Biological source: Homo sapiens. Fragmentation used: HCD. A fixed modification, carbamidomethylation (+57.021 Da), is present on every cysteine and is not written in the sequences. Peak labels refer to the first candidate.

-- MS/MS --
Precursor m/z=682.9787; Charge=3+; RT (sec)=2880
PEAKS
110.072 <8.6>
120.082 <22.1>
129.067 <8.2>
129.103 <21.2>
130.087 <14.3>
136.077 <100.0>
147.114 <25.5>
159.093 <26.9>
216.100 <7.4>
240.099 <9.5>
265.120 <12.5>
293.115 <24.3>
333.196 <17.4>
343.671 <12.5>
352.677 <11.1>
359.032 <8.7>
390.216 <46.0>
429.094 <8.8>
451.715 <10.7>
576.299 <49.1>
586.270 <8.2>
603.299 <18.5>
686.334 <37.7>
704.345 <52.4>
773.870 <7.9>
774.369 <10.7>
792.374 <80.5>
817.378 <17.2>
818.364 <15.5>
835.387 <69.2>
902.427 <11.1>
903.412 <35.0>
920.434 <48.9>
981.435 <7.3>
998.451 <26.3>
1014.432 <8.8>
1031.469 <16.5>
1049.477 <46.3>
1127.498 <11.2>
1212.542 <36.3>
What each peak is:
y1	147.114
y2	333.196
y3	390.216
y4	576.299
y6	792.374
y7	920.434
y8	1049.477
y9	1212.542
b5	603.299
b6	704.345
b6++	352.677
b7	835.387
b8	998.451
b9	1127.498
y1-H2O	129.103
y1-NH3	130.087
y6-H2O	774.369
y7-H2O	902.427
y7-NH3	903.412
y7-H2O++	451.715
y8-H2O	1031.469
b5-NH3	586.270
b6-H2O	686.334
b6-H2O++	343.671
b7-H2O	817.378
b7-NH3	818.364
int TN	216.100
int YE-CO	265.120
int YE	293.115
imm(Y)	136.077
imm(W)	159.093
Candidates, best first:
1) KTNMQTMYEQSEWGWK, probability 99%
PTMs: none
Chemical formula: C90H131N23O28S2
Theoretical neutral mass: 2045.8975 Da
Precursor mass error: +8.2 ppm
Bond coverage: 10 of 15
Protein: N-alpha-acetyltransferase 40 (NAA40, Q86UY6)
Residues: 78-93
Protein's organism: Homo sapiens
Neutral mass: 2045.914 Da